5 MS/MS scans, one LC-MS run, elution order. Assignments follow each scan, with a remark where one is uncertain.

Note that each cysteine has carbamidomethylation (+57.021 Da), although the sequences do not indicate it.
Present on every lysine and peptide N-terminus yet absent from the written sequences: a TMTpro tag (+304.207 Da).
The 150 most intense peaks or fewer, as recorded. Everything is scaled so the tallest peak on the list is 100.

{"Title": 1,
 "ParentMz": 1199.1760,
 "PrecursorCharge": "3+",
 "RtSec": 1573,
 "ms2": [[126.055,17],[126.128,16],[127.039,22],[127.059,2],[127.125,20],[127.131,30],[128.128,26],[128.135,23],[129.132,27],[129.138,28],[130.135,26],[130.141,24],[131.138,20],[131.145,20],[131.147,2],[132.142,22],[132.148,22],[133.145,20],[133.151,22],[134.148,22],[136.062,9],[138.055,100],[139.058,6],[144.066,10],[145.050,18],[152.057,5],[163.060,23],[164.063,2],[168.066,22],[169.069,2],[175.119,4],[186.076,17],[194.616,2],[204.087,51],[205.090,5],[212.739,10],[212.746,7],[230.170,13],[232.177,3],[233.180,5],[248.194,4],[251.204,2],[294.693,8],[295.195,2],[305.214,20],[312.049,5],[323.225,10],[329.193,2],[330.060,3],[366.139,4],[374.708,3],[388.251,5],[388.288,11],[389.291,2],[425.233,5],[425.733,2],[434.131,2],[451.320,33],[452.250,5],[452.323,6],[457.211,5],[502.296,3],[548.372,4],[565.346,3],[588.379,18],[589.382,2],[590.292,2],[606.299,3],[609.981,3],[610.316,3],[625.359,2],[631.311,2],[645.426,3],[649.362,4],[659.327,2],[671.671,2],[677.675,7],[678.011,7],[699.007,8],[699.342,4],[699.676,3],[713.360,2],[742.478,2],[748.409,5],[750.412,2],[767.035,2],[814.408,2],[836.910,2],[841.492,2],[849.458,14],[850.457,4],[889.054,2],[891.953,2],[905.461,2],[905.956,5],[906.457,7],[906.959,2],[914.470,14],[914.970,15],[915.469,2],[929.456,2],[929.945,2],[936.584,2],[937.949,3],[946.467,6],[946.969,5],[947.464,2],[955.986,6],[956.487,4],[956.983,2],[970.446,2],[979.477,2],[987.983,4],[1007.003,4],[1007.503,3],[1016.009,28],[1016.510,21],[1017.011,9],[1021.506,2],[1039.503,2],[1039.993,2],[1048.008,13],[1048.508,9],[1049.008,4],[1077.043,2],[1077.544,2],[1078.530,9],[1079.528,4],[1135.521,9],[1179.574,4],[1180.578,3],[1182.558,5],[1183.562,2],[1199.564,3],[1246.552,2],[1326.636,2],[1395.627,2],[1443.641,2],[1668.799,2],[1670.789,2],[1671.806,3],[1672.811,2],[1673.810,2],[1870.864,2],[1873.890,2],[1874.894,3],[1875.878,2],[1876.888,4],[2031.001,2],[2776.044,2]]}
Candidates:
1. MN[+1702.5813]YTGGDTCHK as its M+1 isotope (prob. 90%)
Bond coverage: 7 of 10 | Protein's organism: Mus musculus | Observed mass: 3594.506 Da (M+1 peak)
Peak labels: 126.128 -> reporter ion; 127.125 -> reporter ion; 127.131 -> reporter ion; 128.128 -> reporter ion; 128.135 -> reporter ion; 129.132 -> reporter ion; 129.138 -> reporter ion; 130.135 -> reporter ion; 130.141 -> reporter ion; 131.138 -> reporter ion; 131.145 -> reporter ion; 131.147 -> reporter ion; 132.142 -> reporter ion; 132.148 -> reporter ion; 133.145 -> reporter ion; 133.151 -> reporter ion; 134.148 -> reporter ion; 138.055 -> HexNAc fragment; 139.058 -> HexNAc fragment M+1; 144.066 -> HexNAc fragment; 168.066 -> HexNAc-2H2O; 169.069 -> HexNAc-2H2O M+1; 186.076 -> HexNAc-H2O; 204.087 -> HexNAc; 205.090 -> HexNAc M+1; 294.693 -> y2^2; 295.195 -> y2^2 M+1; 305.214 -> whole tag; 366.139 -> HexHexNAc; 374.708 -> y3^2; 425.233 -> y4^2; 425.733 -> y4^2 M+1; 434.131 -> internal GDTC; 451.320 -> y1; 452.323 -> y1 M+1; 588.379 -> y2; 589.382 -> y2 M+1; 590.292 -> y8^2; 631.311 -> Y0^3; 699.007 -> Y1^3; 699.342 -> Y1^3 M+1; 699.676 -> Y1^3 M+2; 713.360 -> b3; 748.409 -> y3; 814.408 -> b4; 849.458 -> y4; 850.457 -> y4 M+1; 946.467 -> y5-H2O; 947.464 -> y5-H2O M+1; 1021.506 -> y6; 1048.008 -> Y1^2; 1048.508 -> Y1^2 M+1; 1049.008 -> Y1^2 M+2; 1078.530 -> y7; 1079.528 -> y7 M+1; 1179.574 -> y8; 1180.578 -> y8 M+1

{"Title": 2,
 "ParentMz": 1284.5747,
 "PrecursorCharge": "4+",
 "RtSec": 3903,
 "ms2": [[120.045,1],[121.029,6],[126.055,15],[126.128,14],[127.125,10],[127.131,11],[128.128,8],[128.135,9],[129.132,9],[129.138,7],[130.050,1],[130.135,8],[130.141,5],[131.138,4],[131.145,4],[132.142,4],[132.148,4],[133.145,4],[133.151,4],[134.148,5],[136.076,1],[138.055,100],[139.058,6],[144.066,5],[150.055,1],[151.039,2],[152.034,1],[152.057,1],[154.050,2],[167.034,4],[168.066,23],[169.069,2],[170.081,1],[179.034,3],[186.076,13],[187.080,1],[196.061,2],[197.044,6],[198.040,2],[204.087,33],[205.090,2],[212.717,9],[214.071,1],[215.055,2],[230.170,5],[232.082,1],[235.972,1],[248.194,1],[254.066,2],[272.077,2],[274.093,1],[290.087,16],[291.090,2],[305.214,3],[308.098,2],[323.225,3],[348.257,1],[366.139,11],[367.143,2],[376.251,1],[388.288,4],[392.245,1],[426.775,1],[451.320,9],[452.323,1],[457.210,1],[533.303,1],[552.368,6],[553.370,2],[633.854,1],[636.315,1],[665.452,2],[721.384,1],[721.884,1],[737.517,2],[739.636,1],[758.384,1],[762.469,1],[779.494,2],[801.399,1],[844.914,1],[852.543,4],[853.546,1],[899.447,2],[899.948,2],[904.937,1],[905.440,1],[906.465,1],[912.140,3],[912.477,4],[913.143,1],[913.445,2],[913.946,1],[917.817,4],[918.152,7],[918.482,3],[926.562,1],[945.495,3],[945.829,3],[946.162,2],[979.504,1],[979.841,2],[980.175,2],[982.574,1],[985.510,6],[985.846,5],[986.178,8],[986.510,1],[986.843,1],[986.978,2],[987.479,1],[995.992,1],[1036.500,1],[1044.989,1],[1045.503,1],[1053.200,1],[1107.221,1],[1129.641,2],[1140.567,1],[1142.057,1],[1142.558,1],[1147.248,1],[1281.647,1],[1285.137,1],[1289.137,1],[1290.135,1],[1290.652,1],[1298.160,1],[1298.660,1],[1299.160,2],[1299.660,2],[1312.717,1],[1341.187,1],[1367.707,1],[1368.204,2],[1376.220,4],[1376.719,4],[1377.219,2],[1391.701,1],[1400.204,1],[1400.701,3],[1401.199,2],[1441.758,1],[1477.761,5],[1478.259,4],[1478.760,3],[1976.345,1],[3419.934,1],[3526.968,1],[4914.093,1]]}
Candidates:
1. KDTCAQECSHFNLTK plus an N-glycan near 2384 Da; its composition is open (prob. 90%)
Observed mass: 5134.270 Da
Peak labels: 126.128 -> reporter ion; 127.125 -> reporter ion; 127.131 -> reporter ion; 128.128 -> reporter ion; 128.135 -> reporter ion; 129.132 -> reporter ion; 129.138 -> reporter ion; 130.135 -> reporter ion; 130.141 -> reporter ion; 131.138 -> reporter ion; 131.145 -> reporter ion; 132.142 -> reporter ion; 132.148 -> reporter ion; 133.145 -> reporter ion; 133.151 -> reporter ion; 134.148 -> reporter ion; 138.055 -> HexNAc fragment; 139.058 -> HexNAc fragment M+1; 144.066 -> HexNAc fragment; 168.066 -> HexNAc-2H2O; 169.069 -> HexNAc-2H2O M+1; 186.076 -> HexNAc-H2O; 187.080 -> HexNAc-H2O M+1; 204.087 -> HexNAc; 205.090 -> HexNAc M+1; 305.214 -> whole tag; 366.139 -> HexHexNAc; 367.143 -> HexHexNAc M+1; 451.320 -> y1; 452.323 -> y1 M+1; 552.368 -> y2; 553.370 -> y2 M+1; 665.452 -> y3; 737.517 -> b1; 762.469 -> y4-NH3; 779.494 -> y4; 801.399 -> b8^2; 844.914 -> b9^2; 852.543 -> b2; 853.546 -> b2 M+1; 913.445 -> b10^2; 913.946 -> b10^2 M+1; 917.817 -> Y0^3; 918.152 -> Y0^3 M+1; 918.482 -> Y0^3 M+2; 985.510 -> Y1^3; 985.846 -> Y1^3 M+1; 986.178 -> Y1^3 M+2; 986.510 -> Y1^3 M+3; 986.978 -> b11^2; 987.479 -> b11^2 M+1; 1312.717 -> b6; 1376.220 -> Y0^2; 1376.719 -> Y0^2 M+1; 1377.219 -> Y0^2 M+2; 1441.758 -> b7; 1477.761 -> Y1^2; 1478.259 -> Y1^2 M+1; 1478.760 -> Y1^2 M+2

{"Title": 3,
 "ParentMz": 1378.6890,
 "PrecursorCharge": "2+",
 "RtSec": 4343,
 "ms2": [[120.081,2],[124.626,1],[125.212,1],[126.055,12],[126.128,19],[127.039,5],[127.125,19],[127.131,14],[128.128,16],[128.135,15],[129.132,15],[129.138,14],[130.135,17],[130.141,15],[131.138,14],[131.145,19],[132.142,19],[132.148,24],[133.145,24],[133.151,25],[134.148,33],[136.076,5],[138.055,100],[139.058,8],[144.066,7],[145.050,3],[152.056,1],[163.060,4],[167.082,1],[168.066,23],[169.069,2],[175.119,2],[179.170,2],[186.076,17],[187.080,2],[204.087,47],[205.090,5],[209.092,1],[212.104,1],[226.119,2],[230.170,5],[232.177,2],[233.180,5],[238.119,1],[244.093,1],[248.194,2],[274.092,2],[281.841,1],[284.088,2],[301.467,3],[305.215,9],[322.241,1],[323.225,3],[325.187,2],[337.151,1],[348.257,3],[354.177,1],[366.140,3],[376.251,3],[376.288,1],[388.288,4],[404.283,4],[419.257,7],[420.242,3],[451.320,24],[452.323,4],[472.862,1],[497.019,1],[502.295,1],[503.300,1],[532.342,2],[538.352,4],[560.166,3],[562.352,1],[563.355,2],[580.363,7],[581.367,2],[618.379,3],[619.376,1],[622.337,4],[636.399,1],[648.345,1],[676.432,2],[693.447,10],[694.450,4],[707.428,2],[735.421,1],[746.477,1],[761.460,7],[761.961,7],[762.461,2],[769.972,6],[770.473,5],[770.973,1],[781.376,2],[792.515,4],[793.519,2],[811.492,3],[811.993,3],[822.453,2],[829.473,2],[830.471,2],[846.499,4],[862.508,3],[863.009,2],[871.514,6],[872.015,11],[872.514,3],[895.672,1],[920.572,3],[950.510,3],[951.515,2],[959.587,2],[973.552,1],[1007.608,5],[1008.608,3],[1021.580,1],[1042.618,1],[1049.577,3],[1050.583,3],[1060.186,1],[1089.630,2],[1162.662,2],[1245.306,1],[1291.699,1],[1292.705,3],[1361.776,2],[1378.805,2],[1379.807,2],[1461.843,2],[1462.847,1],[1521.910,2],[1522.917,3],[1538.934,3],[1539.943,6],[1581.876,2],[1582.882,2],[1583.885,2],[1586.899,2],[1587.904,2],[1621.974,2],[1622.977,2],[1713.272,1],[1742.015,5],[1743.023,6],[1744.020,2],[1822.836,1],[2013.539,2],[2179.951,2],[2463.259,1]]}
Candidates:
1. N[+1216.4229]ISQVLEK as its M+1 isotope (prob. 90%)
Bond coverage: 7 of 7 | Protein's organism: Mus musculus | Observed mass: 2755.363 Da (M+1 peak)
Peak labels: 126.128 -> reporter ion; 127.125 -> reporter ion; 127.131 -> reporter ion; 128.128 -> reporter ion; 128.135 -> reporter ion; 129.132 -> reporter ion; 129.138 -> reporter ion; 130.135 -> reporter ion; 130.141 -> reporter ion; 131.138 -> reporter ion; 131.145 -> reporter ion; 132.142 -> reporter ion; 132.148 -> reporter ion; 133.145 -> reporter ion; 133.151 -> reporter ion; 134.148 -> reporter ion; 138.055 -> HexNAc fragment; 139.058 -> HexNAc fragment M+1; 144.066 -> HexNAc fragment; 168.066 -> HexNAc-2H2O; 169.069 -> HexNAc-2H2O M+1; 186.076 -> HexNAc-H2O; 187.080 -> HexNAc-H2O M+1; 204.087 -> HexNAc; 205.090 -> HexNAc M+1; 305.215 -> whole tag; 366.140 -> HexHexNAc; 419.257 -> b1; 451.320 -> y1; 452.323 -> y1 M+1; 532.342 -> b2; 562.352 -> y2-H2O; 563.355 -> y2-H2O M+1; 580.363 -> y2; 581.367 -> y2 M+1; 693.447 -> y3; 694.450 -> y3 M+1; 769.972 -> Y0^2; 770.473 -> Y0^2 M+1; 770.973 -> Y0^2 M+2; 792.515 -> y4; 793.519 -> y4 M+1; 829.473 -> b5-NH3; 830.471 -> b5-NH3 M+1; 846.499 -> b5; 871.514 -> Y1^2; 872.015 -> Y1^2 M+1; 872.514 -> Y1^2 M+2; 920.572 -> y5; 959.587 -> b6; 1007.608 -> y6; 1008.608 -> y6 M+1; 1538.934 -> Y0; 1539.943 -> Y0 M+1; 1742.015 -> Y1; 1743.023 -> Y1 M+1; 1744.020 -> Y1 M+2

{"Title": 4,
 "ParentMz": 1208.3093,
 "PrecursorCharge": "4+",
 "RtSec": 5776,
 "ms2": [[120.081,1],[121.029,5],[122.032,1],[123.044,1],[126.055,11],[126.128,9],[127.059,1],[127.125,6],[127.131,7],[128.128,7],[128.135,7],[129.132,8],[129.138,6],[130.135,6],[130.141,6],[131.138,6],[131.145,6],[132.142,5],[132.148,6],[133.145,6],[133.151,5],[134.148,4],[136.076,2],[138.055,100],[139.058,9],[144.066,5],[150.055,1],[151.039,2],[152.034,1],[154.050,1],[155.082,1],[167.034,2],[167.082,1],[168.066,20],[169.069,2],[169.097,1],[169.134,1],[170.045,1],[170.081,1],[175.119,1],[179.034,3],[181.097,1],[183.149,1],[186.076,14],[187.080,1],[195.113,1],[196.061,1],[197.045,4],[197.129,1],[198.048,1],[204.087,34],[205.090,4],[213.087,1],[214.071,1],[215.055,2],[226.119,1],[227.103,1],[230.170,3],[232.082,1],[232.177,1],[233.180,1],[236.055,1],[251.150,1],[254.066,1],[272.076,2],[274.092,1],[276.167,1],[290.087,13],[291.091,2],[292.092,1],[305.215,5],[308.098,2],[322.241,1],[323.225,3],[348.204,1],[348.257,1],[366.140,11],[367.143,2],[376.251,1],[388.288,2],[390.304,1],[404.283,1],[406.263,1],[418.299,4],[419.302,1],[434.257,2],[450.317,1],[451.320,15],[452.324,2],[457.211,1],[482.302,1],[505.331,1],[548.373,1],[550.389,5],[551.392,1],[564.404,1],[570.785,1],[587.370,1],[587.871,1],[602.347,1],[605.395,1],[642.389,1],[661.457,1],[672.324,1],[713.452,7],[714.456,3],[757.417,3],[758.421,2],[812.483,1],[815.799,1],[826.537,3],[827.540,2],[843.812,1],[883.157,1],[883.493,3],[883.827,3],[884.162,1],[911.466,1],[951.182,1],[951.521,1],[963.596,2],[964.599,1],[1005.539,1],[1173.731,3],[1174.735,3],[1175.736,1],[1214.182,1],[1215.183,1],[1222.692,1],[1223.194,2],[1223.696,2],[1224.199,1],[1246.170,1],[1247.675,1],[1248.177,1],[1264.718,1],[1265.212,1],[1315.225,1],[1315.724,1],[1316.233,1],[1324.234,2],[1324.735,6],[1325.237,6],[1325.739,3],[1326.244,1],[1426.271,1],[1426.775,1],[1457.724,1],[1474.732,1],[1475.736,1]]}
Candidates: no peptide assigned
Observed mass: 4829.208 Da

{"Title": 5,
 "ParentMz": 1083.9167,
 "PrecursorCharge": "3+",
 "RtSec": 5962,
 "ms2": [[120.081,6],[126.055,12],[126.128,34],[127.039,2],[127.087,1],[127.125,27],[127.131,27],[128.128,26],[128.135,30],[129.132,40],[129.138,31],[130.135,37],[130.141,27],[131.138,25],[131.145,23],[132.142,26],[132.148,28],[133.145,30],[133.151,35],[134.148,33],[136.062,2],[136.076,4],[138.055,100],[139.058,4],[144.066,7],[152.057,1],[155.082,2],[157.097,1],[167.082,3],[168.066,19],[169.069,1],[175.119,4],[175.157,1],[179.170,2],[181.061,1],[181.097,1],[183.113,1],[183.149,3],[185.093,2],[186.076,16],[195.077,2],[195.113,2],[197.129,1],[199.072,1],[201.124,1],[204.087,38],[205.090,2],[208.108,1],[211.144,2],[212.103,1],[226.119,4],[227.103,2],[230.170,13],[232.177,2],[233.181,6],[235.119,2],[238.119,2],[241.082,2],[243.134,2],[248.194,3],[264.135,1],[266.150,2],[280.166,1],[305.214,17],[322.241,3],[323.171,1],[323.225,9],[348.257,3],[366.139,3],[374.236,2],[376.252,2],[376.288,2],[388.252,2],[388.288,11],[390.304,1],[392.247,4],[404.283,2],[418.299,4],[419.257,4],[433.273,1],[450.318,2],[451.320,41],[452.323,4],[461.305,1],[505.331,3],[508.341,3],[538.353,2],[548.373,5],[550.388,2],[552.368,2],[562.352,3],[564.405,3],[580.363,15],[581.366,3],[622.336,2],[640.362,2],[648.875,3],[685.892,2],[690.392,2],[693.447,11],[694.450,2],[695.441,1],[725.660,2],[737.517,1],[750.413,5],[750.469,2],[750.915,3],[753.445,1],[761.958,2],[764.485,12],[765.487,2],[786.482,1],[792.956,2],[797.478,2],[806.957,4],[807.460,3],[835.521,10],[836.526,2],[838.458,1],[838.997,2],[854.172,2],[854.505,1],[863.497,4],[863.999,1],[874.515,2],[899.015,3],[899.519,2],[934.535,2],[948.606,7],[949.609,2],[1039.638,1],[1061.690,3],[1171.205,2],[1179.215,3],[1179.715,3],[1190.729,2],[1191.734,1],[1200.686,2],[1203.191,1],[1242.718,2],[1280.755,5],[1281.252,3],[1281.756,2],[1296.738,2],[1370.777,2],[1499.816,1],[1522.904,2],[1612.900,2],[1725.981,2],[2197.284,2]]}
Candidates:
1. AMGKGNLEINRNK with an N-glycan of about 892 Da, composition not settled (prob. 90%)
Observed mass: 3248.728 Da
Peak labels: 126.128 -> reporter ion; 127.125 -> reporter ion; 127.131 -> reporter ion; 128.128 -> reporter ion; 128.135 -> reporter ion; 129.132 -> reporter ion; 129.138 -> reporter ion; 130.135 -> reporter ion; 130.141 -> reporter ion; 131.138 -> reporter ion; 131.145 -> reporter ion; 132.142 -> reporter ion; 132.148 -> reporter ion; 133.145 -> reporter ion; 133.151 -> reporter ion; 134.148 -> reporter ion; 138.055 -> HexNAc fragment; 139.058 -> HexNAc fragment M+1; 144.066 -> HexNAc fragment; 168.066 -> HexNAc-2H2O; 169.069 -> HexNAc-2H2O M+1; 186.076 -> HexNAc-H2O; 204.087 -> HexNAc; 205.090 -> HexNAc M+1; 243.134 -> internal LE; 348.257 -> a1; 366.139 -> HexHexNAc; 376.252 -> b1; 451.320 -> y1; 452.323 -> y1 M+1; 753.445 -> b9-NH3^2; 761.958 -> b9^2; 835.521 -> y4; 836.526 -> y4 M+1; 854.172 -> Y1^3; 854.505 -> Y1^3 M+1; 948.606 -> y5; 949.609 -> y5 M+1; 1179.215 -> Y0^2; 1179.715 -> Y0^2 M+1; 1190.729 -> y7; 1191.734 -> y7 M+1; 1280.755 -> b7; 1281.756 -> b7 M+1; 1522.904 -> b9

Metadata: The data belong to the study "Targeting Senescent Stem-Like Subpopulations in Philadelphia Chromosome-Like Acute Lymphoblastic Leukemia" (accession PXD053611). The sample under study is from Mus musculus. Experimental condition: run type: fraction series; material: leukemia cells from xenograft; health: CRLF2-rearranged Ph-like B-cell acute lymphoblastic leukemia; treatment: ruxolitinib in vivo; extract: TiO2 phosphopeptide enrichment; mixed channels: ruxolitinib 0, 3, 7, 28, 56 days in two xenograft models; fraction: 16. Digestion protease: trypsin. The peptide ions were fragmented by HCD; the mass spectrometer was Q Exactive HF.